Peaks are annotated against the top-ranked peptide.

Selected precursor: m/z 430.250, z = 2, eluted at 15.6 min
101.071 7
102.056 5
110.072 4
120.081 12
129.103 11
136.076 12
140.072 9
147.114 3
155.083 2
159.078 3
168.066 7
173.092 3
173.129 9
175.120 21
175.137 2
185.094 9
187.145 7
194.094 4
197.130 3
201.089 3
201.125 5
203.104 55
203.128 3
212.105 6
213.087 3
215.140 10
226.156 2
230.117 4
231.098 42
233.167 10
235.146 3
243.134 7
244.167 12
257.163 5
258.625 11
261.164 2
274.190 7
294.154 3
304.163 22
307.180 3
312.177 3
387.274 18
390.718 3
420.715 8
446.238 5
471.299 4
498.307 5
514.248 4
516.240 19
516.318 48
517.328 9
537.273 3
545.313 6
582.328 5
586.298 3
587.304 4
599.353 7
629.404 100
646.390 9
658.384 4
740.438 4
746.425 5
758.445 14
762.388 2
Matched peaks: 175.120: y1, 274.190: y2, 387.274: y3, 516.318: y4, 629.404: y5, 758.445: y6, 231.098: b2, 257.163: y2-NH3, 498.307: y4-H2O, 740.438: y6-H2O, 213.087: b2-H2O, 203.104: a2, 215.140: EI-CO internal, 243.134: EI internal, 102.056: Imm-E
Best candidate: TEIEIVR, secure, 99%
Modified residues: none | Formula: C37H66N10O13 | Calculated monoisotopic mass: 858.4811 Da | Bonds covered: 6 of 6 | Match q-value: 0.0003 | From protein: GMP synthase [glutamine-hydrolyzing] (guaA, A0A8S0VWK5) | Precursor neutral mass: 858.485 Da | Residues whose order the peaks leave open: none

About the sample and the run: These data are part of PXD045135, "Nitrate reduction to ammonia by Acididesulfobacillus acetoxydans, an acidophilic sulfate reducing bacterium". Species sampled: Acididesulfobacillus acetoxydans. Sample conditions: strain: DSM 29876; material: cells; medium: anoxic basal medium with glycerol and yeast extract; time: mid-exponential phase; treatment: nitrate as electron acceptor (20 mM nitrate). Protein cleavage by trypsin. Fragment spectra were generated by HCD and measured on Orbitrap Exploris 480.